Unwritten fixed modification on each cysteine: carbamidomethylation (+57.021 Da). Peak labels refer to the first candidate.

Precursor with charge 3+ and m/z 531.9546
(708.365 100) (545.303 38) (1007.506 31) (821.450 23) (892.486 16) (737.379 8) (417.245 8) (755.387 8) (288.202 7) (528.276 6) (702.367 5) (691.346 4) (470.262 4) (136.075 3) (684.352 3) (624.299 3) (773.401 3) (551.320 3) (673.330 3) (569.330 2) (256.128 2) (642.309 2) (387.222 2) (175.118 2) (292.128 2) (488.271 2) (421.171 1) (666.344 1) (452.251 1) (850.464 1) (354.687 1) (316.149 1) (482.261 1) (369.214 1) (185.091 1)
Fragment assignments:
- y1+, 175.118
- y2+, 288.202
- y3+, 417.245
- y4+, 545.303
- y5+, 708.365
- y5++, 354.687
- y6+, 821.450
- y7+, 892.486
- y8+, 1007.506
- b4+, 387.222
- b5+, 488.271
- b7+, 702.367
- b8+, 773.401
- y4-NH3+, 528.276
- y5-NH3+, 691.346
- b2-H2O+, 185.091
- b3-H2O+, 256.128
- b4-H2O+, 369.214
- b5-H2O+, 470.262
- b6-H2O+, 569.330
- b7-H2O+, 684.352
- b8-H2O+, 755.387
- internal YQ, 292.128
- internal TVD, 316.149
- internal YQE, 421.171
- imm Y, 136.075
Ranking:
#1 TTALTVDALYQEIR	0.99
Bonds covered: 10 of 13
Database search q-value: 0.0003
Protein: Fe3+-siderophore ABC transporter,substrate binding protein (CMN_00335, A0AAI8ZG53)
Residues: 173-186
Organism: Clavibacter nebraskensis
Measured neutral mass: 1592.842 Da

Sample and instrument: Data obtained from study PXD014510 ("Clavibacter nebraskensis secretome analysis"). Taxon: Clavibacter nebraskensis NCPPB 2581. Experimental condition: material: bacterial secretome; strain: DOAB232 (weakly aggressive); medium: tomato xylem sap (non-host). The protein sample was treated with trypsin for digestion. Acquisition instrument: Q Exactive.